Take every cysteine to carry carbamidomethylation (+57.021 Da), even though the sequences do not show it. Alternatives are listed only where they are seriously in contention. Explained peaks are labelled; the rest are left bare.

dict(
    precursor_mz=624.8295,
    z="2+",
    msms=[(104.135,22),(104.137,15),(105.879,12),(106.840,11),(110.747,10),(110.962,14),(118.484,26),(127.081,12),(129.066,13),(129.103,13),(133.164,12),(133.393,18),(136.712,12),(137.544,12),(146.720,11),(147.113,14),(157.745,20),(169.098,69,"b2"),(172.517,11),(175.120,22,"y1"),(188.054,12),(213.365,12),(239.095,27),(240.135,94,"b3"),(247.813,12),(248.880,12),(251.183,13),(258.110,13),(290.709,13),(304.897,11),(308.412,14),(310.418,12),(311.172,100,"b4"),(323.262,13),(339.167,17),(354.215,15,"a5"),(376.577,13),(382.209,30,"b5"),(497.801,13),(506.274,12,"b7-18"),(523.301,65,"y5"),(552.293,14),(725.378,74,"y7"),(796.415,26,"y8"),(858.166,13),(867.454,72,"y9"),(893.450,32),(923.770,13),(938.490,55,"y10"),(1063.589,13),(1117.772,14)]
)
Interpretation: APAAAAAMAPPGPR 99%
Formula: C54H89N17O15S
Calculated monoisotopic mass: 1247.6445 Da
Precursor error: -0.0 ppm
Explained intensity: 53%
Cleavages seen: 8 of 13
Source protein: Dihydrolipoyllysine-residue acetyltransferase component of pyruvate dehydrogenase complex, mitochondrial (Dlat, Q8BMF4)
Precursor neutral mass: 1247.644 Da
Specificity: one end was not made by the enzyme
Order not fixed by the main ion series: A1-P2, M8-A9, P10-P13

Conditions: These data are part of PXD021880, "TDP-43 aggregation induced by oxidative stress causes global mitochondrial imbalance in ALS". The sample was sourced from Mus musculus. Digestion protease: trypsin. Spectrometer: Q Exactive HF. Where isotope peaks gave a fragment's charge, it was converted to its singly charged m/z.